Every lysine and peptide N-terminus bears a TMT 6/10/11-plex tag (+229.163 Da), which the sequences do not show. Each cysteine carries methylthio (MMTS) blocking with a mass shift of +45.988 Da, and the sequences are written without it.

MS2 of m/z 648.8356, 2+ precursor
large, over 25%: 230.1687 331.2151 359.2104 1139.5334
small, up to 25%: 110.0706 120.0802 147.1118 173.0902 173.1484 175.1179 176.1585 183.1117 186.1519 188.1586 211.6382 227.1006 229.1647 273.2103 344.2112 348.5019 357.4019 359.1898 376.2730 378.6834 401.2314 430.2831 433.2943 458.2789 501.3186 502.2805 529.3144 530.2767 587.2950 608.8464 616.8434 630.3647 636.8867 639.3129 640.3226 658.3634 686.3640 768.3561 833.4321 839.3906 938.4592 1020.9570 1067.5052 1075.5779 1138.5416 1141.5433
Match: EVAENCK (99%)
Monoisotopic mass: 1295.6619 Da; Share of listed intensity explained: 61%; Residues the ladder does not order: N5-C6
Fragment ions: y1 (376.2730), y3 (639.3129), y4 (768.3561), y5 (839.3906), y6 (938.4592), b1 (359.2104), b2 (458.2789), b3 (529.3144), b4 (658.3634), a1 (331.2151), a2 (430.2831), a3 (501.3186), a4 (630.3647), p-NH3²⁺ (640.3226), tag ion (230.1687)

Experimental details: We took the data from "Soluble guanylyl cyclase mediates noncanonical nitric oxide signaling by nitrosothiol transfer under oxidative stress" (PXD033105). Species listed for the study: Mus musculus and Rattus norvegicus. Proteins were proteolysed with trypsin. Spectrometer: Q Exactive HF.